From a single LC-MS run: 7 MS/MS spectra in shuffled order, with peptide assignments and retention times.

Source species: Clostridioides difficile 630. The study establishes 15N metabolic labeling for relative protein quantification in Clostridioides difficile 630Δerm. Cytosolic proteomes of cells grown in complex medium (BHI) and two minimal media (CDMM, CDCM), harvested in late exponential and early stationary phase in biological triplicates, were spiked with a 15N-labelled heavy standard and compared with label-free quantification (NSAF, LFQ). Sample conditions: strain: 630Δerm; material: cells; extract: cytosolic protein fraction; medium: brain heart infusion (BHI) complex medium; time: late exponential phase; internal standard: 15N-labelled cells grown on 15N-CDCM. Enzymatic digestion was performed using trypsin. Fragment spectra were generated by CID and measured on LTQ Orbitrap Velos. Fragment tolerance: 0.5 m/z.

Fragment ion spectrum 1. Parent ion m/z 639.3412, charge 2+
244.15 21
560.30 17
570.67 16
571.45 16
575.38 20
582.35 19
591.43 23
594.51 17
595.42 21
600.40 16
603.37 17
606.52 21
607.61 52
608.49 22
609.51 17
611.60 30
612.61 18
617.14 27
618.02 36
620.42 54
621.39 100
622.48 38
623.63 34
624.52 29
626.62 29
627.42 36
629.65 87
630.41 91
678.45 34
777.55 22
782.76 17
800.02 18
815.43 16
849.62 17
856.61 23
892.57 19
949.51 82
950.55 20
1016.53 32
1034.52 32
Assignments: y2 +PK at 244.15; y5 +YAL at 591.43; y6 +S at 678.45; y7 +V at 777.55; y8 +D at 892.57; y9 +G at 949.51; y11²⁺ +GL at 560.30; b7 at 600.40; b11 at 1034.52; b7-H2O at 582.35; b11-H2O at 1016.53; prec-H2O²⁺ at 630.41; y9 13C at 950.55
ID: TGGLGDVSYALPK
Probability: 0.99
RT (min): 52.0

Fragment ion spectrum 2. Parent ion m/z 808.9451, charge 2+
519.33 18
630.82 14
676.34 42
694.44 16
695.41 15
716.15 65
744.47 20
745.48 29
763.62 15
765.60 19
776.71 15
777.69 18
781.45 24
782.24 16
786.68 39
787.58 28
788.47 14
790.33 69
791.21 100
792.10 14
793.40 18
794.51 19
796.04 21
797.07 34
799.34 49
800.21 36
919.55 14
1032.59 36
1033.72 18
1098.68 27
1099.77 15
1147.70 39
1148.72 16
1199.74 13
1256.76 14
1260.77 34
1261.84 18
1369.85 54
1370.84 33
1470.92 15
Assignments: y5 at 519.33; y8 +DRE at 919.55; y9 +I at 1032.59; y10 +D at 1147.70; y11 +I at 1260.77; y13²⁺ +GI at 716.15; y14²⁺ +V at 765.60; b10 at 1098.68; b11 +T at 1199.74; b12 +G at 1256.76; b13 +I at 1369.85; b14 +T at 1470.92; y9 13C at 1033.72; b10 13C at 1099.77; y10 13C at 1148.72; y11 13C at 1261.84; b13 13C at 1370.84
ID: SVGIIDIDRETGITK
Probability: 0.99
RT (min): 58.6

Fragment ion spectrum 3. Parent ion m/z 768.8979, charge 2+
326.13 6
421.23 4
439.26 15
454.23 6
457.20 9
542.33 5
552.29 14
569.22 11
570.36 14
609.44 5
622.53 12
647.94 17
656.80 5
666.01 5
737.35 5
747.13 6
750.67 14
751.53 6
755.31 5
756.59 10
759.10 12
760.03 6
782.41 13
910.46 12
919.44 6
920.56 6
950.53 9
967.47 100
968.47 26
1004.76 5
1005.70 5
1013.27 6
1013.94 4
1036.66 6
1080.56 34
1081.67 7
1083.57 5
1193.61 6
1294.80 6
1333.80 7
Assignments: y4 at 454.23; y5 +D at 569.22; y7 +NV at 782.41; y8 +Q at 910.46; y9 +G at 967.47; y10 +L at 1080.56; y11 +L at 1193.61; y12 +T at 1294.80; y12²⁺ at 647.94; b4 at 457.20; b5 +L at 570.36; b7 +GQ at 755.31; b10 +NVD at 1083.57; b12 +SY at 1333.80; b3-H2O at 326.13; b4-H2O at 439.26; b6-H2O at 609.44; b7-H2O at 737.35; b9-H2O at 950.53; a5 at 542.33; y5-NH3 or b5-H2O at 552.29; y10 13C at 1081.67
ID: EITLLGQNVDSYGK
Probability: 0.99
RT (min): 59.2

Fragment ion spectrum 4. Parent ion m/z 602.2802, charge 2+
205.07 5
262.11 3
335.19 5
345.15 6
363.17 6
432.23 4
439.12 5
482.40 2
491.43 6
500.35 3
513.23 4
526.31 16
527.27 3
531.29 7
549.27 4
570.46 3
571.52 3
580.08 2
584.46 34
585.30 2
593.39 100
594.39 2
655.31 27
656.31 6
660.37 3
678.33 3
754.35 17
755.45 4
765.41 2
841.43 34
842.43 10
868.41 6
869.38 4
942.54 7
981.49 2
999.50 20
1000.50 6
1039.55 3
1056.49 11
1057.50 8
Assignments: y3 +YEK at 439.12; y4 +S at 526.31; y5 +E at 655.31; y6 +V at 754.35; y7 +S at 841.43; y8 +T at 942.54; y9 +G at 999.50; y9²⁺ at 500.35; y10 +G at 1056.49; b2 +FG at 205.07; b3 +G at 262.11; b4 +T at 363.17; b6 +SV at 549.27; b7 +E at 678.33; b8 +S at 765.41; b10 +YE at 1057.50; y9-H2O at 981.49; b4-H2O at 345.15; b5-H2O at 432.23; b6-H2O at 531.29; b7-H2O at 660.37; a4 at 335.19; prec-H2O²⁺ at 593.39; y4 13C at 527.27; y5 13C at 656.31; y6 13C at 755.45; y7 13C at 842.43; y9 13C at 1000.50
ID: FGGTSVESYEK
Probability: 0.99
RT (min): 35.4

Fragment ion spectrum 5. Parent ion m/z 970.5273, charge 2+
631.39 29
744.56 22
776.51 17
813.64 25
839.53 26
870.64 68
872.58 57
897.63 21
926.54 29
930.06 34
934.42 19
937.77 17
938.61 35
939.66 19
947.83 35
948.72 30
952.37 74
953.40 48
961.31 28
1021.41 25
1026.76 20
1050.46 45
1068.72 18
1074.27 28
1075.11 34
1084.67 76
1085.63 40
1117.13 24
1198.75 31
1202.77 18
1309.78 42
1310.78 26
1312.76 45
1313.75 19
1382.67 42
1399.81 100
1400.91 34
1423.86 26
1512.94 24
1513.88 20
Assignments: y5 at 631.39; y6 +I at 744.56; y7 +K at 872.58; y9 +PD at 1084.67; y10 +N at 1198.75; y11 +N at 1312.76; y12 +S at 1399.81; y13 +L at 1512.94; y14²⁺ +L at 813.64; y15²⁺ +N at 870.64; b10 at 1068.72; b12 +KI at 1309.78; b13 +N at 1423.86; b14²⁺ +Q at 776.51; b16²⁺ +LE at 897.63; b8-NH3 at 839.53; y9 13C at 1085.63; b12 13C at 1310.78; y11 13C at 1313.75; y12 13C at 1400.91; y13 13C at 1513.88
ID: SINLLSNNPDKINQLEK
Probability: 0.99
RT (min): 56.9

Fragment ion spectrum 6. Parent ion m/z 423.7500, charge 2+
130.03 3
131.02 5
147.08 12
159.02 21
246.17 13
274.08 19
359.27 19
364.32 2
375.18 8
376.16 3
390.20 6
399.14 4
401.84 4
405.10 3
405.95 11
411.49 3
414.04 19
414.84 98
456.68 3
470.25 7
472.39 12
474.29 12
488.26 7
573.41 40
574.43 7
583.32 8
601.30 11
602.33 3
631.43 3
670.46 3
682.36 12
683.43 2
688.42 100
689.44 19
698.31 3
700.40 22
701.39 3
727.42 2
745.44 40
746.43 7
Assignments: y1 +K at 147.08; y2 +V at 246.17; y3 +L at 359.27; y4 +I at 472.39; y5 +T at 573.41; y6 +D at 688.42; y7 +G at 745.44; b2 +TG at 159.02; b3 +D at 274.08; b4 +T at 375.18; b5 +I at 488.26; b6 +L at 601.30; b7 +V at 700.40; y1-NH3 at 130.03; y6-H2O at 670.46; y7-H2O at 727.42; b5-H2O at 470.25; b6-H2O at 583.32; b7-H2O at 682.36; a2 at 131.02; prec-H2O²⁺ at 414.84; y5 13C at 574.43; b6 13C at 602.33; b7-H2O 13C at 683.43; y6 13C at 689.44; b7 13C at 701.39; y7 13C at 746.43
ID: TGDTILVK
Probability: 0.99
RT (min): 29.4

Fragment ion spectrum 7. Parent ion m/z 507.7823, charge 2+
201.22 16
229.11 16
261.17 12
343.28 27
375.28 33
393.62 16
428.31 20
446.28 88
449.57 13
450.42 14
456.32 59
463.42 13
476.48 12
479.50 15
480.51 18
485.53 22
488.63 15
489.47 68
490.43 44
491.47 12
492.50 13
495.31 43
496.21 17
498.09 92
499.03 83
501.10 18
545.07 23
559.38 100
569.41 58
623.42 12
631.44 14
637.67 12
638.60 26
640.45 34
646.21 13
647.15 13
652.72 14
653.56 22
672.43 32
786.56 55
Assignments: y2 +NK at 261.17; y3 +N at 375.28; y4 +A at 446.28; y5 +I at 559.38; y6 +L at 672.43; y7 +N at 786.56; y8²⁺ +L at 450.42; b2 +DL at 229.11; b3 +N at 343.28; b4 +L at 456.32; b5 +I at 569.41; b6 +A at 640.45; b6-NH3 at 623.42; a2 at 201.22; a4 or y4-H2O at 428.31
ID: DLNLIANNK
Probability: 0.99
RT (min): 44.5